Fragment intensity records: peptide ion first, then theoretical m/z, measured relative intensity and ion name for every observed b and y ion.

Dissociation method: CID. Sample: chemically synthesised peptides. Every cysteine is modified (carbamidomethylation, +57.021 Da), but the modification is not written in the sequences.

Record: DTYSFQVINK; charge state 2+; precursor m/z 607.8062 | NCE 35
• 217.082  15 <b2>
• 261.156  49 <y2>
• 301.187  1 <y5++>
• 374.240  51 <y3>
• 380.145  11 <b3>
• 418.237  1 <y7++>
• 467.177  26 <b4>
• 473.308  43 <y4>
• 499.769  100 <y8++>
• 550.293  4 <y9++>
• 601.367  35 <y5>
• 614.246  1 <b5>
• 742.304  19 <b6>
• 748.435  55 <y6>
• 835.467  85 <y7>
• 841.373  42 <b7>
• 954.457  51 <b8>
• 998.531  51 <y8>
• 1068.500  19 <b9>
• 1099.578  1 <y9>

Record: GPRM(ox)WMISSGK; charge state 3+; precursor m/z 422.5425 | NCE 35
• 146.087  1 <y3++>
• 147.113  2 <y1>
• 155.081  1 <b2>
• 156.095  1 <b3++>
• 189.603  1 <y4++>
• 204.134  2 <y2>
• 229.613  1 <b4++>
• 246.145  8 <y5++>
• 291.166  9 <y3>
• 311.183  2 <b3>
• 311.665  3 <y6++>
• 322.652  9 <b5++>
• 378.198  74 <y4>
• 388.173  66 <b6++>
• 404.705  7 <y7++>
• 444.715  35 <b7++>
• 458.218  3 <b4>
• 478.222  2 <y8++>
• 488.231  7 <b8++>
• 491.282  100 <y5>
• 531.747  2 <b9++>
• 556.273  8 <y9++>
• 560.257  2 <b10++>
• 622.323  8 <y6>
• 644.297  3 <b5>
• 775.338  10 <b6>
• 808.402  1 <y7>
• 888.422  1 <b7>
• 975.454  1 <b8>

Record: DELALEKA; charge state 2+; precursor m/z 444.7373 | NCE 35
• 218.150  15 <y2>
• 245.077  73 <b2>
• 322.703  4 <y6++>
• 347.193  24 <y3>
• 358.161  42 <b3>
• 387.224  2 <y7++>
• 400.213  77 <b7++>
• 429.198  45 <b4>
• 460.277  54 <y4>
• 531.314  84 <y5>
• 542.282  22 <b5>
• 644.398  100 <y6>
• 671.325  50 <b6>
• 773.440  1 <y7>
• 799.420  28 <b7>

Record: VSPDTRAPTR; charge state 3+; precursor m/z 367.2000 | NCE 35
• 175.119  1 <y1>
• 187.108  16 <b2>
• 187.113  16 <y3++>
• 276.167  1 <y2>
• 284.160  1 <b3>
• 328.672  1 <b6++>
• 351.206  27 <y6++>
• 364.190  1 <b7++>
• 373.219  1 <y3>
• 399.187  4 <b4>
• 408.720  1 <y7++>
• 412.717  1 <b8++>
• 444.257  1 <y4>
• 457.246  100 <y8++>
• 463.241  1 <b9++>
• 500.762  12 <y9++>
• 600.358  1 <y5>
• 656.336  1 <b6>
• 727.373  1 <b7>
• 816.432  1 <y7>